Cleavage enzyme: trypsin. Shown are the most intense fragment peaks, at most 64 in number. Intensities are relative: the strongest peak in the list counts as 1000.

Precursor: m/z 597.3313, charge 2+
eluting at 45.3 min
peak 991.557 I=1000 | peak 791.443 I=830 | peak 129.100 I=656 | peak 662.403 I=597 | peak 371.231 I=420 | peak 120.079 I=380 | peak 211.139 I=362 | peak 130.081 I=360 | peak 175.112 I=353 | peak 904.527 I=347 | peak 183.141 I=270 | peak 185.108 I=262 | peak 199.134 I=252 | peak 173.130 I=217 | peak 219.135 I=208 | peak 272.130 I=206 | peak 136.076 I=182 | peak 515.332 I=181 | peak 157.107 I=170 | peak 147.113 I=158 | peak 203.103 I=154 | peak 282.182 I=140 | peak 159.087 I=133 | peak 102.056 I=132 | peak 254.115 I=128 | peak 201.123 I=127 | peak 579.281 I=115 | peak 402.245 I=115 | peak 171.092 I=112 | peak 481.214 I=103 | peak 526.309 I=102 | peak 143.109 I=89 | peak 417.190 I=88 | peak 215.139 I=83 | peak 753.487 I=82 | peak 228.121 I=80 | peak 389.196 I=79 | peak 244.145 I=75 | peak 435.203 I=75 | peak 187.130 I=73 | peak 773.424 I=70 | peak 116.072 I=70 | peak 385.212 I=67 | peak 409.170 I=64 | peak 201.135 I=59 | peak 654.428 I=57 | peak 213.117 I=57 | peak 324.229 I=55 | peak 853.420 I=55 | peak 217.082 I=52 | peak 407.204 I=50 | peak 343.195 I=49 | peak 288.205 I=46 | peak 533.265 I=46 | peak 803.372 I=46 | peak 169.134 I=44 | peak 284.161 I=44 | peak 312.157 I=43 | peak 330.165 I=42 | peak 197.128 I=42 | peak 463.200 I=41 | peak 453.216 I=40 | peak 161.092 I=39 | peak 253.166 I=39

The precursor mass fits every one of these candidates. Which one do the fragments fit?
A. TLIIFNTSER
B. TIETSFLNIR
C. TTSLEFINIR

C
Tally of matched b and y ions: 1 for A, 5 for B and 8 for C.

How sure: 0.99
Assigned peaks: [(288.205, "y2"), (402.245, "y3"), (515.332, "y4"), (662.403, "y5"), (791.443, "y6"), (904.527, "y7"), (991.557, "y8"), (203.103, "b2"), (773.424, "y6-H2O"), (385.212, "b4-H2O"), (312.157, "SLE-H2O internal"), (330.165, "SLE internal"), (102.056, "imm(E)"), (120.079, "imm(F)")]